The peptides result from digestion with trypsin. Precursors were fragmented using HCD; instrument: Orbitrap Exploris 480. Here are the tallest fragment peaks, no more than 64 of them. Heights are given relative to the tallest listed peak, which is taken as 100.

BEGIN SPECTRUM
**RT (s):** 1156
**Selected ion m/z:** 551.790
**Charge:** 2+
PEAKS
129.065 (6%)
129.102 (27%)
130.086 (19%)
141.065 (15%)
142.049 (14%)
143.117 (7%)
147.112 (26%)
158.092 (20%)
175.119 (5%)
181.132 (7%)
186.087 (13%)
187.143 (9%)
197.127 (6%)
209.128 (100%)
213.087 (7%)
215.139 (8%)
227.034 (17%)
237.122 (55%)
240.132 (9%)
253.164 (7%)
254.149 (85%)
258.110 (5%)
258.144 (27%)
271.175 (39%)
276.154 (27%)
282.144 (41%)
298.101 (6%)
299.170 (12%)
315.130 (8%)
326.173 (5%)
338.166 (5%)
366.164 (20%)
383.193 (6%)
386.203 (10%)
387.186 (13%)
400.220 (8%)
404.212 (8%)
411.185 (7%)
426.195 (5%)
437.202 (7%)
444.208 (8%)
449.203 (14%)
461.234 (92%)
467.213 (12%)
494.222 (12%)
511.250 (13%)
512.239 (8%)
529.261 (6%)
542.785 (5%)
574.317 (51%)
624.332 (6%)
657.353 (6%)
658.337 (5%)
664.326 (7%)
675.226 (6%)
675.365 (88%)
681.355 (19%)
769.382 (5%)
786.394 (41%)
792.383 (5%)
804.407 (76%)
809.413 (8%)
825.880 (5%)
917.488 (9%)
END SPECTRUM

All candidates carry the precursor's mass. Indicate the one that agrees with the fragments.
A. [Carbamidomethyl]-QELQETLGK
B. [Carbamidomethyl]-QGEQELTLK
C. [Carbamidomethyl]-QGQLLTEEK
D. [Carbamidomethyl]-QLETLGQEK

Answer: D ([Carbamidomethyl]-QLETLGQEK). b and y ions matched in the spectrum: 5 for A, 3 for B, 4 for C and 11 for D.

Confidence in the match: highly likely
Fragment annotation:
- 461.234: y4
- 675.365: y6
- 804.407: y7
- 574.317: y5
- 786.394: y7-H2O
- 282.144: b2-NH3
- 271.175: a2
- 129.102: y1-H2O
- 276.154: y2
- 258.144: y2-H2O
- 147.112: y1
- 158.092: a1
- 130.086: y1-NH3
- 681.355: b6-H2O
- 511.250: b4-H2O
- 186.087: b1
- 387.186: y3-NH3
- 299.170: b2
- 386.203: y3-H2O
- 187.143: int(TL-CO)
- 917.488: y8
- 404.212: y3
- 215.139: int(TL)
- 809.413: b7-H2O
- 400.220: a3
- 315.130: int(GQE)
- 444.208: y4-NH3
- 411.185: b3-NH3
- 624.332: b5-H2O
- 657.353: y6-H2O
- 529.261: b4
- 197.127: int(TL-H2O)
- 658.337: y6-NH3
- 542.785: precursor-H2O++